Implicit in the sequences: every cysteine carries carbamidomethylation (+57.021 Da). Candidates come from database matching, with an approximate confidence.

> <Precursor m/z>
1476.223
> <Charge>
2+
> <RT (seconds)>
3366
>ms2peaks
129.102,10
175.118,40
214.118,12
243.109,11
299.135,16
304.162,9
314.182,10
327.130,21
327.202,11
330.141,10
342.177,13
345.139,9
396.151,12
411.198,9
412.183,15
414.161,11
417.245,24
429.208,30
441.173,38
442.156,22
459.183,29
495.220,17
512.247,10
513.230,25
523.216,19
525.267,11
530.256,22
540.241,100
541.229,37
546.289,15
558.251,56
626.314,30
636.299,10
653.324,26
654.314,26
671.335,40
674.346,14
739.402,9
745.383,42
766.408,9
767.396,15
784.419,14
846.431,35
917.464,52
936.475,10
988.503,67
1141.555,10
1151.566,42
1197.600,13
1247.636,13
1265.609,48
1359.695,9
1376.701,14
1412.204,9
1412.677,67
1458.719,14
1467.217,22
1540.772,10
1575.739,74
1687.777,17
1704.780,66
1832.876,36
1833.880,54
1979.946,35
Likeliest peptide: ESGANVLLTSFKEYFNYAATAQEIER
Estimated probability: 99%
Mods: none
Formula: C132H199N33O44
Backbone bonds with an ion: 21 of 25
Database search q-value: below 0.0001
Measured neutral mass: 2950.431 Da
Order not fixed by the main ion series: E1-A4, T9-S10
Assigned peaks: 540.241: b6-H2O, 1575.739: y13, 988.503: y9, 1412.677: y12, 1704.780: y14, 558.251: b6, 1833.880: y15+i, 917.464: y8, 1265.609: y11, 1151.566: y10, 745.383: y6, 175.118: y1, 671.335: b7, 441.173: b5-H2O, 541.229: b6-NH3, 1832.876: y15, 1979.946: y16, 846.431: y7, 459.183: b5, 654.314: b7-NH3, 653.324: b7-H2O, 417.245: y3, 530.256: a6, 1467.217: prec-H2O(2+), 442.156: b5-NH3, 327.130: b4-H2O, 546.289: y4, 767.396: b8-NH3, 1376.701: b13, 784.419: b8, 674.346: y5, 342.177: internal GANV, 1197.600: y20(2+), 214.118: internal NV, 327.202: internal NVL, 243.109: internal GAN, 330.141: internal SGAN, 345.139: b4, 304.162: y2, 766.408: b8-H2O

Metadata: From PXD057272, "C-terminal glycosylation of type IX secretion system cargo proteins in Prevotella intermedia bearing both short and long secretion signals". The sample under study is from Prevotella intermedia ATCC 25611 = DSM 20706. The sample: strain: ATCC 25611; medium: brain-heart infusion and tryptic soy broth with hemin, vitamin K and cysteine; time: 24 h growth. Proteins were digested with trypsin. Instrument = Orbitrap Fusion Lumos.